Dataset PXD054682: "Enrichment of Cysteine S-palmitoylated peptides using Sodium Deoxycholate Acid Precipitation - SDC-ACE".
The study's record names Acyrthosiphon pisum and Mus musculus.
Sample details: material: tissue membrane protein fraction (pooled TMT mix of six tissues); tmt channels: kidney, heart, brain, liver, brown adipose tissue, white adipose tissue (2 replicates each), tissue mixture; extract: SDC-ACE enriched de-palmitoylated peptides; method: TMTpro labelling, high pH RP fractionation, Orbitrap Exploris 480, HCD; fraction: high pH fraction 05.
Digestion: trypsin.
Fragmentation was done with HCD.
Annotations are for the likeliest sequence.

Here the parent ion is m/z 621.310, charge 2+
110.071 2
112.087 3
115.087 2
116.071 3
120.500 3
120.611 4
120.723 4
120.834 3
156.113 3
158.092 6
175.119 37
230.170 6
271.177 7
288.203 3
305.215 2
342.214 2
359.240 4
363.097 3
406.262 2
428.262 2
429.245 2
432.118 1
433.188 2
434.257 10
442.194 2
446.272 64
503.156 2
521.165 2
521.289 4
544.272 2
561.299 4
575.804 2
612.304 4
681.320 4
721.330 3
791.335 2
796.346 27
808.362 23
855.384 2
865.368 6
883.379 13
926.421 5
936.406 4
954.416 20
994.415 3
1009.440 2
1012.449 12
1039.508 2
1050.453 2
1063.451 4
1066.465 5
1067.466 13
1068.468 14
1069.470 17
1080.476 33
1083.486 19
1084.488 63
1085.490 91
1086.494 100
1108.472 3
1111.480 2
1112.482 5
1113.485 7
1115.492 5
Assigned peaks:
ion	m/z
imm(R-NH3)	112.087
y1-NH3+	158.092
y1+	175.119
y2-NH3+	271.177
y2+	288.203
tag ion	305.215
y3-NH3+	342.214
y3+	359.240
internal SC[Carbamidomethyl]D	363.097
a1+	406.262
y4-H2O+	428.262
y4-NH3+	429.245
b1+	434.257
y4+	446.272
b2+	521.289
y5-NH3+	544.272
y5+	561.299
precursor-H2O++	612.304
b3+	681.320
y6+	721.330
y7-NH3+	791.335
b4+	796.346
y7+	808.362
a5+	855.384
b5-H2O+	865.368
b5+	883.379
a6+	926.421
b6-H2O+	936.406
b6+	954.416
Possible identities: {"[TMTpro]-ESC[Carbamidomethyl]DSALR": 0.99}
Modified residues: a TMTpro tag on the N-terminus and carbamidomethylation on C3 | Explained intensity: 38% | Cleavages seen: 7 of 7 | Protein's organism: Mus musculus